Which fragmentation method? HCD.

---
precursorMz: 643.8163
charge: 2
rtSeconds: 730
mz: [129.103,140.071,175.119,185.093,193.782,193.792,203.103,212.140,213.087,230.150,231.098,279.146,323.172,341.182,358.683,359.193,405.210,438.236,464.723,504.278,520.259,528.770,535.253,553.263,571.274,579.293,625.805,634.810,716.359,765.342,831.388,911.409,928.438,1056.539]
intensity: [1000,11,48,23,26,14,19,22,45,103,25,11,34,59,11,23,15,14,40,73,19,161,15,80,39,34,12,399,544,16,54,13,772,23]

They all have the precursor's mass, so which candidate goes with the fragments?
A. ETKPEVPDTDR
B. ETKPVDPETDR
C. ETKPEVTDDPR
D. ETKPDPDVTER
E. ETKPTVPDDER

Answer: D

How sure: very strong, 99%
Identified fragments:
- y1, 175.12
- a2, 203.10
- int(TK-H2O), 212.14
- b2-H2O, 213.09
- int(TK), 230.15
- b2, 231.10
- b3-H2O, 341.18
- y6^2+, 358.68
- b3, 359.19
- y3, 405.21
- b4-H2O, 438.24
- y8^2+, 464.72
- y4, 504.28
- y9-NH3^2+, 520.26
- y9^2+, 528.77
- b5-H2O, 553.26
- b5, 571.27
- y10^2+, 579.29
- prec-H2O^2+, 634.81
- y6, 716.36
- b7-H2O, 765.34
- y7, 831.39
- y8-NH3, 911.41
- y8, 928.44
- y9, 1056.54